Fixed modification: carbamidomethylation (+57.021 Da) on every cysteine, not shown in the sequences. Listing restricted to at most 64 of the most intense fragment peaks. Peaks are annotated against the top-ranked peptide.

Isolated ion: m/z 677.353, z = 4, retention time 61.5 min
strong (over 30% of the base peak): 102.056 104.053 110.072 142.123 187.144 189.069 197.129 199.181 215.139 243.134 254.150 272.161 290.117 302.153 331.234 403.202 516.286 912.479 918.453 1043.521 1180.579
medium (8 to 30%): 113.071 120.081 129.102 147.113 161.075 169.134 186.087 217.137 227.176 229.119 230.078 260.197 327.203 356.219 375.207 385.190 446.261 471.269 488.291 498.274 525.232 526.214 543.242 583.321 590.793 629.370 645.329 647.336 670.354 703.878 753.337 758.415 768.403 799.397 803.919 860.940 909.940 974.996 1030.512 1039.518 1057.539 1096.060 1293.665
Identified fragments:
mz,ion
147.113,y1
260.197,y2
331.234,y3
446.261,y4
583.321,y5
670.354,y6
799.397,y7
912.479,y8
1043.521,y9
1180.579,y10
590.793,y10++
1293.665,y11
647.336,y11++
703.878,y12++
768.403,y13++
803.919,y14++
860.940,y15++
918.453,y16++
974.996,y17++
1039.518,y18++
1096.060,y19++
215.139,b2
272.161,b3
403.202,b4
516.286,b5
629.370,b6
758.415,b7
129.102,y1-H2O
909.940,y16-NH3++
1030.512,y18-H2O++
197.129,b2-H2O
254.150,b3-H2O
385.190,b4-H2O
498.274,b5-H2O
187.144,a2
375.207,a4
488.291,a5
161.075,internal GM-CO
186.087,internal NA
189.069,internal GM
199.181,internal LL-CO
227.176,internal LL
229.119,internal ID
230.078,internal DN
243.134,internal LE
290.117,internal TGM
302.153,internal GML
356.219,internal LLE
102.056,immonium E
104.053,immonium M
110.072,immonium H
Best hit: ITGMLLEIDNAELLHMLESHDALK (prob. 0.99)
Calculated mass: 2705.3768 Da | Matched intensity: 86% | Bond coverage: 22 of 23 | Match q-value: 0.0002 | Neutral mass: 2705.383 Da | Residues the ladder does not order: I1-T2

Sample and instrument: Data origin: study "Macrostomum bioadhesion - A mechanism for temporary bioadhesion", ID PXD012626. Biological source: Macrostomum lignano. Experimental condition: strain: DV1; material: tail tissue; extract: deglycosylated. Digest: trypsin. How were the spectra acquired? On Q Exactive, using HCD.